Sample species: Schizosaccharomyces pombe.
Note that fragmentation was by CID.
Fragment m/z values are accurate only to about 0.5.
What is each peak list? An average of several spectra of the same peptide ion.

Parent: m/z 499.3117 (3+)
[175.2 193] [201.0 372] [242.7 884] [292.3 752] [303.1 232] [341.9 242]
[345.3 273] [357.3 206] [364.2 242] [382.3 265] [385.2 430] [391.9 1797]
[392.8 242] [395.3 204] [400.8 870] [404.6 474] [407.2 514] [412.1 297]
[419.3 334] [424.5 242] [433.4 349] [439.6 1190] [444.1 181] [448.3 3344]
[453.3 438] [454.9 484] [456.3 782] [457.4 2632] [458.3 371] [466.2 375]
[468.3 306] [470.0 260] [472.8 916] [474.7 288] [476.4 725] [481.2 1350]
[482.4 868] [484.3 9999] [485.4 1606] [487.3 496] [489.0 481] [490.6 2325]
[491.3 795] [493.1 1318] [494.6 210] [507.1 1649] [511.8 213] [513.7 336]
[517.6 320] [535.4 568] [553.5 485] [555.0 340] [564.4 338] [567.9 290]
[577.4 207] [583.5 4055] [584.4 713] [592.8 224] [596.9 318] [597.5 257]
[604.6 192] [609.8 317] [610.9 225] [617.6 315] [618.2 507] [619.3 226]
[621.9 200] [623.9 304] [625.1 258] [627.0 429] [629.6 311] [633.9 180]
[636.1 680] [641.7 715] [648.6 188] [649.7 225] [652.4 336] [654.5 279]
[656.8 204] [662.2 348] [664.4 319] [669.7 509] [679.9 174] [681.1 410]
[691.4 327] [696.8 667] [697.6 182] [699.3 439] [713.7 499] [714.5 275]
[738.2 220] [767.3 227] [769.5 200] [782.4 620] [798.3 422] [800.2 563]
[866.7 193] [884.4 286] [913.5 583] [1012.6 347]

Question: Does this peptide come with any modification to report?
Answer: No reportable modification.

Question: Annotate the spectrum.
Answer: y1 175.2, y4^2 242.7, b8-H2O^2 391.9, b8^2 400.8, b9-H2O^2 448.3, b9^2 457.4, y4 484.3, b10^2 507.1, y5 583.5, y5 M+1 584.4, b9 913.5, b10 1012.6

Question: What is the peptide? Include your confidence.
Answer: {"TLKSPSVSIVPVLR": "99%"}

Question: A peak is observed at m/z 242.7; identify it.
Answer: m/z 242.7 represents y4^2, namely the last 4 residues (PVLR), charge 2+.

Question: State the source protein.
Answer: Putative uracil phosphoribosyltransferase urg2 (urg2, Q9US43), residues 62 to 75.